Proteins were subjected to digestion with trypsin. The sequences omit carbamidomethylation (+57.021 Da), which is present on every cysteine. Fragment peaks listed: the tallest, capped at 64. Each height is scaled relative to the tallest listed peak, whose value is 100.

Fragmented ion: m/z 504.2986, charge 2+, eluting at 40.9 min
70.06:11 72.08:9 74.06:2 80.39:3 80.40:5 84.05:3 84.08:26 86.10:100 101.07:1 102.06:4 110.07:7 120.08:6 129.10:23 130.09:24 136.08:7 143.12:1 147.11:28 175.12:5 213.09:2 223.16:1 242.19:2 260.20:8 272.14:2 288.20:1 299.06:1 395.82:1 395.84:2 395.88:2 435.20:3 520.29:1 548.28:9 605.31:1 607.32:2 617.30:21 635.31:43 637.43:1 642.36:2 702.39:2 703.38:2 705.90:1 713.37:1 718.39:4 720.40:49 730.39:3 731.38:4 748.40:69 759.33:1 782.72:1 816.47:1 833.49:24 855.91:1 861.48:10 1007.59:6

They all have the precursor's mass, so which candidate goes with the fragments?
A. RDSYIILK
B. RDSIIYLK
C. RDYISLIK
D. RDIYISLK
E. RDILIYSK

RDYISLIK, labeled C. The b and y ion matches total 6 for A, 5 for B, 8 for C, 6 for D and 3 for E.

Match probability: 0.99
Ions assigned:
- 84.08: Imm-K-NH3
- 86.10: Imm-L/I
- 129.10: y(1)-H2O
- 130.09: y(1)-NH3
- 136.08: Imm-Y
- 147.11: y(1)
- 242.19: y(2)-H2O
- 260.20: y(2)
- 272.14: b(2)
- 435.20: b(3)
- 520.29: a(4)
- 548.28: b(4)
- 607.32: a(5)
- 617.30: b(5)-H2O
- 635.31: b(5)
- 720.40: a(6)
- 730.39: b(6)-H2O
- 731.38: b(6)-NH3
- 748.40: b(6)
- 833.49: a(7)
- 861.48: b(7)
- 1007.59: parent